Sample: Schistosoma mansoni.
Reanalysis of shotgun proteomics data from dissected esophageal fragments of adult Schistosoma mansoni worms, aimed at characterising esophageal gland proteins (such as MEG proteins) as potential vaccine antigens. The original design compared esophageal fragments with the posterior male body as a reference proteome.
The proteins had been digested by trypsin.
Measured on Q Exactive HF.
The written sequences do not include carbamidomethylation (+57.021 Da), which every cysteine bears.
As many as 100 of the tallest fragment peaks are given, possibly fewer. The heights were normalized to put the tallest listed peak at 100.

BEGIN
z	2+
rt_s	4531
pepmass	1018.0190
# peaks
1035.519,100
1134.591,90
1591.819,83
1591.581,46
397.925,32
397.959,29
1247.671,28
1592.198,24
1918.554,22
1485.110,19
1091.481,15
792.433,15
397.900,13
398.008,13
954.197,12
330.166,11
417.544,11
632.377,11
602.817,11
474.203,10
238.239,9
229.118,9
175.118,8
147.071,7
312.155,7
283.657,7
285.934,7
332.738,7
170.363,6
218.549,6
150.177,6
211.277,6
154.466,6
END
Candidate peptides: {"ETVETDLLVGADGFNSLVR": "good"}
Chemical formula: C88H143N23O32 | Calculated monoisotopic mass: 2034.0269 Da | Error: -1.7 ppm | Matched intensity: 38% | Observed mass: 2034.023 Da
Ions assigned: 175.118 y1, 312.155 b3-H2O, 330.166 b3, 792.433 y7, 1035.519 y10, 1134.591 y11, 1247.671 y12